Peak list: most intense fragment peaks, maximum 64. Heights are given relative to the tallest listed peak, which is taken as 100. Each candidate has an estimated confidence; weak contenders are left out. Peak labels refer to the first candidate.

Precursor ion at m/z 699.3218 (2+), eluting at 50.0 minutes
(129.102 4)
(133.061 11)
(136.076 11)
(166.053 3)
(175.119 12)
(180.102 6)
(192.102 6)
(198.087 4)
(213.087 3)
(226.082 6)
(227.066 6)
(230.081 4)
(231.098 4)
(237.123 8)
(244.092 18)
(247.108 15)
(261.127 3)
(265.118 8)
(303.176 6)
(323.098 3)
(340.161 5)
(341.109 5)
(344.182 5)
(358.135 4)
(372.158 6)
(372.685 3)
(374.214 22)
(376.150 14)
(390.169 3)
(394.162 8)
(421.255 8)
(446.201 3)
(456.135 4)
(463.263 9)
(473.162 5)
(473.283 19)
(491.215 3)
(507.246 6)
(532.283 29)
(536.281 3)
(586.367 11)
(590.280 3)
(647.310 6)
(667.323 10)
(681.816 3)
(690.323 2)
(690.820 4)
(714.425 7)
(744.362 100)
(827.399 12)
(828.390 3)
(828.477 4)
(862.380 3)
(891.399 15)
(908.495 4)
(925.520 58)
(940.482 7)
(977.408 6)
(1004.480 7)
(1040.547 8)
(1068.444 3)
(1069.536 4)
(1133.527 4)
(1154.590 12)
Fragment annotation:
136.076,imm. Y
175.119,y1
213.087,internal PD
231.098,internal TE
237.123,a2
247.108,b2-H2O
261.127,internal LM(ox)
265.118,b2
303.176,y2
344.182,internal TEL
372.158,internal ELM(ox)-H2O
372.685,y7^2
374.214,y3
376.150,b3-H2O
390.169,internal ELM(ox)
394.162,b3
446.201,y8^2
491.215,internal TELM(ox)
507.246,b4
532.283,y5
590.280,b5-CH4SO
647.310,y6
667.323,prec-CH4SO^2
744.362,y7
827.399,y8-CH4SO
891.399,y8
940.482,y9-CH4SO
1004.480,y9
1133.527,y10
Shortlist: {"YTELM(ox)PDGTAQR": "99%"}
Molecular formula: C58H92N16O22S | Mass error: -0.2 ppm | Cleavages seen: 9 of 11 | Neutral mass: 1396.629 Da | Residues the ladder does not order: Y1-T2, G8-T9

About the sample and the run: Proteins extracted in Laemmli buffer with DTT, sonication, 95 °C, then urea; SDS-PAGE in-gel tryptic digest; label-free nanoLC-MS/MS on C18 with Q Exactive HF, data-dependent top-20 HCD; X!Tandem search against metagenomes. Experimental condition: organism: microbial mat metagenome (Epsilon- and Gammaproteobacteria); material: filamentous microbial biofilm; setting: shallow-water marine gas vent, about 3 m depth; extract: total protein, Laemmli buffer and urea, in-gel trypsin digest; method: label-free nanoLC-MS/MS, C18, Q Exactive HF, data-dependent acquisition. Protease for the digest: trypsin.